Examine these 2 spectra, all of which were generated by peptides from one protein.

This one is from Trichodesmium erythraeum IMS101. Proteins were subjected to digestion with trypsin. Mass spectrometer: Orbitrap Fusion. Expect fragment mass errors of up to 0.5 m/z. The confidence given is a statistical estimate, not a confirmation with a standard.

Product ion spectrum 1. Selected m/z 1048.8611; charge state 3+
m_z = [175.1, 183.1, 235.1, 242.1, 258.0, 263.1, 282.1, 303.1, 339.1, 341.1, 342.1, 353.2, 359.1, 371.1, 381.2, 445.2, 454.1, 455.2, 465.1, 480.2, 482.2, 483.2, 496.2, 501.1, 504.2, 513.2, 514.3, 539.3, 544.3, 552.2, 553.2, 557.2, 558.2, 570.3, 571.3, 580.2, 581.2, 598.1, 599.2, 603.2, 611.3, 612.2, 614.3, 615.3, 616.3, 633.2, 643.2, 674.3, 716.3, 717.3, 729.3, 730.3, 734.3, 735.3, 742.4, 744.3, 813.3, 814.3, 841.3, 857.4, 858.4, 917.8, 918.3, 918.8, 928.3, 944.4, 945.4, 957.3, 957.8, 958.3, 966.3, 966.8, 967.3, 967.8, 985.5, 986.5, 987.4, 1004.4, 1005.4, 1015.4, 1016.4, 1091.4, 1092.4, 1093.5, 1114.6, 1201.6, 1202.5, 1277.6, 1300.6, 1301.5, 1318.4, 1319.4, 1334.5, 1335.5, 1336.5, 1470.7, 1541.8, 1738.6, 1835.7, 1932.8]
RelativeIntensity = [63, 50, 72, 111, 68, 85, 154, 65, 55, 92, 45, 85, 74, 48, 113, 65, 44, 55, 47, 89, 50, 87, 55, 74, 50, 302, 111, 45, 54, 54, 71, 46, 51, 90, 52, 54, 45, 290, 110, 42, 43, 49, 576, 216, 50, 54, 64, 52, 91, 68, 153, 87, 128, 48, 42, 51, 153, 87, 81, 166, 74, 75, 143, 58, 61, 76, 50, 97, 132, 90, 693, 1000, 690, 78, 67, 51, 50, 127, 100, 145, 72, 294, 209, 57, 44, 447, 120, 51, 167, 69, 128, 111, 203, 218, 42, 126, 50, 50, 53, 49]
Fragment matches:
175.1,y1
303.1,y3
513.2,y5
614.3,y6
729.3,y7
857.4,y8
1004.4,y9
1091.4,y10
1277.6,y11
1334.5,y12
918.3,y18(2+)
966.8,y19(2+)
263.1,b2
504.2,b4
633.2,b5
734.3,b6
944.4,b8
1015.4,b9
1114.6,b10
496.2,y5-NH3
957.3,y19-H2O(2+)
716.3,b6-H2O
813.3,b7-H2O
235.1,a2
514.3,y5+i
615.3,y6+i
730.3,y7+i
735.3,b6+i
858.4,y8+i
945.4,b8+i
1005.4,y9+i
1016.4,b9+i
1092.4,y10+i
Proposed peptide: YVIQETPLAVVPPSGGSDGWSFQDTPLGAR (99%)

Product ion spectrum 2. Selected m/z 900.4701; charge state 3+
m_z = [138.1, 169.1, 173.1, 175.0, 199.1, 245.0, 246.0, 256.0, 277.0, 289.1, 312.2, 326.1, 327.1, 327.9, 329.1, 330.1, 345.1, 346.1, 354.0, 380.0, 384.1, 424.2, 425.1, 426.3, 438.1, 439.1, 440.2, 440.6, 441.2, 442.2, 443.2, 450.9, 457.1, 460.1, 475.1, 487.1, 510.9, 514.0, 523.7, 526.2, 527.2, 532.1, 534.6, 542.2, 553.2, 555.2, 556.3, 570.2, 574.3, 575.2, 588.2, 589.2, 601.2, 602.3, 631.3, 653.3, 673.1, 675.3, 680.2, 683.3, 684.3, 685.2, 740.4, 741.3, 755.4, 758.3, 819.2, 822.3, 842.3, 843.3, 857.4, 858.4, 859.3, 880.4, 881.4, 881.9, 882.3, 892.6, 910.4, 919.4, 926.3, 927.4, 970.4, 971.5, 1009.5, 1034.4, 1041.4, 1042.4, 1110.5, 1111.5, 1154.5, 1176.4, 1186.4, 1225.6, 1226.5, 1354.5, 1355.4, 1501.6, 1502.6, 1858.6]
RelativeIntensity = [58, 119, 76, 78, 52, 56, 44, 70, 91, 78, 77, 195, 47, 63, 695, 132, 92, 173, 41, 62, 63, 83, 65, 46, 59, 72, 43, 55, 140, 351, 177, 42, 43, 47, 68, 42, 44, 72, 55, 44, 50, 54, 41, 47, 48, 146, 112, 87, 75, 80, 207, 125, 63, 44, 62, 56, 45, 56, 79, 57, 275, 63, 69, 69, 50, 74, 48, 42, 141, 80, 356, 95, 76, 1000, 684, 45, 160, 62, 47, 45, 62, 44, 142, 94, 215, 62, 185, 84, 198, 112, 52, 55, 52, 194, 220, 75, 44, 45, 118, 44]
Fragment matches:
175.0,y1
329.1,y3
442.2,y4
555.2,y5
684.3,y6
880.4,y8
1009.5,y9
1110.5,y10
1225.6,y11
1354.5,y12
1501.6,y13
289.1,b2
346.1,b3
514.0,b5
601.2,b6
910.4,b17(2+)
312.2,y3-NH3
424.2,y4-H2O
970.4,a10
441.2,y8(2+) or b9-H2O(2+)
842.3,b8 or y15-H2O(2+)
1041.4,y19-NH3(2+) or y19-H2O(2+)
685.2,y6+i
881.4,y8+i
1111.5,y10+i
1355.4,y12+i
Proposed peptide: [Acetyl]-VFGPASQLGVSLFEDTEPVELLPGR (99%)

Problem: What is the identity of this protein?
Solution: Phycobilisome linker polypeptide (Tery_4104, Q10XB2).

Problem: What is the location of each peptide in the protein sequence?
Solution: VFGPASQLGVSLFEDTEPVELLPGR (2-26), YVIQETPLAVVPPSGGSDGWSFQDTPLGAR (193-222).

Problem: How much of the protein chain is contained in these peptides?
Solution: They cover 19% of the protein, 55 of its 289 residues.